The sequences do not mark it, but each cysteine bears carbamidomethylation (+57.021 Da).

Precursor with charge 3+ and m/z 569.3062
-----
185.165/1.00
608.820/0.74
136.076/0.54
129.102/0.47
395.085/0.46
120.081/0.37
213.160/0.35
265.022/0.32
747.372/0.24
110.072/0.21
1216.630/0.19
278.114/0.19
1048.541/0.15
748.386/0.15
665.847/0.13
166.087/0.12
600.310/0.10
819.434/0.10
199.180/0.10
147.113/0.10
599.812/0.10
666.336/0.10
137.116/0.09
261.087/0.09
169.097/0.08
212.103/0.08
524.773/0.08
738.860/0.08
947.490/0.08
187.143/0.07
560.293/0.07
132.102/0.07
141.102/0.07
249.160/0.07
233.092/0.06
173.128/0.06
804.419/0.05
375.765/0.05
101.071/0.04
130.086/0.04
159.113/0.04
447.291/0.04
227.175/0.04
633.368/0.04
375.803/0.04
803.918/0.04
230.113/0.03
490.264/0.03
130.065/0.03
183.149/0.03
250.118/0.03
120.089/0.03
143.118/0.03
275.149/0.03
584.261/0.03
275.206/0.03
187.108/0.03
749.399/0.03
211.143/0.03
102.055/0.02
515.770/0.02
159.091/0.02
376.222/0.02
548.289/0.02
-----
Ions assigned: imm(Q) = 101.071, y1-H2O = 129.102, y1-NH3 = 130.086, imm(Y) = 136.076, int. PA-CO = 141.102, y1 = 147.113, imm(W) = 159.091, int. PA = 169.097, a2 = 185.165, int. NP = 212.103, b2 = 213.160, int. TQ = 230.113, int. YN-CO = 250.118, y2 = 275.206, int. YN = 278.114, b3 = 376.222, y4 = 447.291, b4 = 490.264, y9-H2O(2+) = 515.770, y9(2+) = 524.773, y10(2+) = 560.293, y11-H2O(2+) = 599.812, y11-NH3(2+) = 600.310, y11(2+) = 608.820, y5 = 633.368, y12(2+) = 665.847, y13-NH3(2+) = 738.860, y13(2+) = 747.372, y14(2+) = 803.918, y14(2+) M+1 = 804.419, y7 = 819.434, y8 = 947.490, y9 = 1048.541, y11 = 1216.630
Possible identities: {"VIYNPATQADWTAKK": 0.99}
PTMs: none | Chemical formula: C78H120N20O23 | Calculated mass: 1704.8835 Da | Matched intensity: 66% | Bonds covered: 12 of 14 | From protein: Myosin-10 (MYH10, P35580) | Residues: 20-34 | Taxon: Homo sapiens | Precursor neutral mass: 1704.897 Da | Residues the ladder does not order: A9-D10, T12-A13

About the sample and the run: Sampled organism(s): Homo sapiens. Recorded for this sample: material: cells; extract: HLA class I bound peptides (immunoprecipitation); method: Q Exactive. Fragmentation type: HCD.